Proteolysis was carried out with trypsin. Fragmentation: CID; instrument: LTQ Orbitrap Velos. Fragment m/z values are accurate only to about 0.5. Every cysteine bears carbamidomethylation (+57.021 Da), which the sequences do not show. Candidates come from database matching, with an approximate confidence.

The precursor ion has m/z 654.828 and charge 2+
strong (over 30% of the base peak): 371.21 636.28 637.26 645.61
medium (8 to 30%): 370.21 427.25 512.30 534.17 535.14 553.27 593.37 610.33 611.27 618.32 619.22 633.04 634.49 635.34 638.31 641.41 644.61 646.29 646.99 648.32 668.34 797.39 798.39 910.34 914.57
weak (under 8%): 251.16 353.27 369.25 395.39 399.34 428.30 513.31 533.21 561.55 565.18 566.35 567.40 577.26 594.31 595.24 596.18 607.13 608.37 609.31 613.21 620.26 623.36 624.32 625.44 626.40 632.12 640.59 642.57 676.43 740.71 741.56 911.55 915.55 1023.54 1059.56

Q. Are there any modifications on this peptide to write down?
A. Modifications to report: none.

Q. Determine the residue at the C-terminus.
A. Arginine, written R.

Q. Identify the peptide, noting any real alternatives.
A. ADVILEDGTYGR
Certainty: confident, 99%

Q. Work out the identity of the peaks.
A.
371.21  a4
395.39  y3
512.30  b5
513.31  b5 iso1
553.27  y5
610.33  y11-H2O^2+
623.36  b6-H2O
641.41  b6
645.61  precursor-H2O^2+
668.34  y6
797.39  y7
798.39  y7 iso1
910.34  y8
914.57  b9
915.55  b9 iso1
1023.54  y9
1059.56  b10-H2O

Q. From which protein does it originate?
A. Enolase (eno, O51312), residues 24 to 35.

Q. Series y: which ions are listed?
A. y3, y5, y6, y7, y8 and y9.

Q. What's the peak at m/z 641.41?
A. The peak at m/z 641.41 is b6: the first 6 residues (ADVILE), charge 1+.

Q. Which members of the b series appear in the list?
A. b5, b6 and b9.